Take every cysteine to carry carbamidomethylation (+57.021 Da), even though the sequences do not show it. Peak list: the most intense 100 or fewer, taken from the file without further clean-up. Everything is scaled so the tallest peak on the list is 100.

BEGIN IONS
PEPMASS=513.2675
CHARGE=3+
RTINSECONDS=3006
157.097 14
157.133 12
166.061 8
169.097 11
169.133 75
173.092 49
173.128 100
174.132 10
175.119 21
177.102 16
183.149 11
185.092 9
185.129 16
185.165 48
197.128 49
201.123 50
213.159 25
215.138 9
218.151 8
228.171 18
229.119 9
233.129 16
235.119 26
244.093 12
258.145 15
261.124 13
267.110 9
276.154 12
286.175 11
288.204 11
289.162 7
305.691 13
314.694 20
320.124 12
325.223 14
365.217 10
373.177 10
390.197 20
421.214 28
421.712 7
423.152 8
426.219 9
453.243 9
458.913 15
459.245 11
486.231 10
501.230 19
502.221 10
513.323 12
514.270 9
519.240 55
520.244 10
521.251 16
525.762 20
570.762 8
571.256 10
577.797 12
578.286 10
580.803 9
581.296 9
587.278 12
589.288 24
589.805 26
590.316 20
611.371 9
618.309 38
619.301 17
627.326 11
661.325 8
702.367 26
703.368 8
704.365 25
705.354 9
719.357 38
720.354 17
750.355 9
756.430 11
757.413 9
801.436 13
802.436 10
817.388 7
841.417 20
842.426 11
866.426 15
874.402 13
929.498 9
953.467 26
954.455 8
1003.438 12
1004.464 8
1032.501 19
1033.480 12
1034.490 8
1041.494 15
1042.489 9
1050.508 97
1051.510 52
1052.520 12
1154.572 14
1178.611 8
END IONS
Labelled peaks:
233.13,a(2)
258.15,y(2)-H2O
261.12,b(2)
276.15,y(2)
325.22,int(PVK)
373.18,y(3)-NH3
390.20,y(3)
458.91,y(12)+++
459.25,y(12)+++ M+1
501.23,y(4)-H2O
502.22,y(4)-NH3
519.24,y(4)
520.24,y(4) M+1
525.76,y(9)++
580.80,y(10)-H2O++
581.30,y(10)-NH3++
589.81,y(10)++
618.31,y(5)
719.36,y(6)
720.35,y(6) M+1
801.44,b(7)-H2O
802.44,b(7)-H2O M+1
866.43,y(7)
953.47,y(8)
1032.50,y(9)-H2O
1033.48,y(9)-NH3
1034.49,y(9)-NH3 M+1
1050.51,y(9)
1051.51,y(9) M+1
1052.52,y(9) M+2
1178.61,y(10)
Call: YPVKPSFTVENEK
Est. probability: 0.99
Intensity explained: 36%
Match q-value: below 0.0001
Precursor neutral mass: 1536.781 Da

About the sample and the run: The sample comes from Cupriavidus metallidurans CH34. Proteins were cut into peptides with trypsin. The instrument in this experiment was Orbitrap Exploris 480; ions were fragmented by HCD.